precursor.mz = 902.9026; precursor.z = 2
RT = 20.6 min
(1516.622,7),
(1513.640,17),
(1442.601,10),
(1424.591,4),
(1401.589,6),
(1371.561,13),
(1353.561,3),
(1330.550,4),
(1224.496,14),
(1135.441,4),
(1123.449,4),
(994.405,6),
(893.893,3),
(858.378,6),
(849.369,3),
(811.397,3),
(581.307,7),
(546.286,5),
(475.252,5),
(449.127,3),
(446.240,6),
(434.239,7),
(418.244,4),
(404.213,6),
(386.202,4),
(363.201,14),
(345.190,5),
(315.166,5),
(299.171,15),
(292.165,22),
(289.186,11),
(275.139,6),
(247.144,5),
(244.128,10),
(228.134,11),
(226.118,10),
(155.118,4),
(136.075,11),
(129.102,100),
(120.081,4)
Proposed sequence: YKAAFTEC[+57.0215]C[+57.0215]QAADKAA (0.99)
Elemental formula: C76H117N21O26S2
Precursor mass error: -0.8 ppm
Explained intensity: 60%
Bond coverage: 11 of 15
Source protein: Albumin (ALB, P02768)
Residues: 185-200
Species: Homo sapiens
Stretches of unproven order: Y1-K2, C8-Q10, K14-A15
Peak annotations: 120.081 is imm F | 136.075 is imm Y | 244.128 is DK internal | 275.139 is b2-NH3 | 289.186 is y3 | 292.165 is b2 | 315.166 is ADK internal | 345.190 is b3-H2O | 363.201 is b3 | 386.202 is y4-H2O | 404.213 is y4 | 418.244 is KAAF internal | 434.239 is b4 | 449.127 is C[+57.0215]C[+57.0215]Q internal | 475.252 is y5 | 546.286 is y6 | 581.307 is b5 | 811.397 is b7 | 849.369 is b15-H2O++ | 858.378 is b15++ | 893.893 is parent-H2O++ | 994.405 is y9 | 1123.449 is y10 | 1224.496 is y11 | 1330.550 is b11 | 1353.561 is y12-H2O | 1371.561 is y12 | 1401.589 is b12 | 1424.591 is y13-H2O | 1442.601 is y13 | 1513.640 is y14 | 1516.622 is b13

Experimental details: Species sampled: Homo sapiens. Spectra were acquired by HCD fragmentation.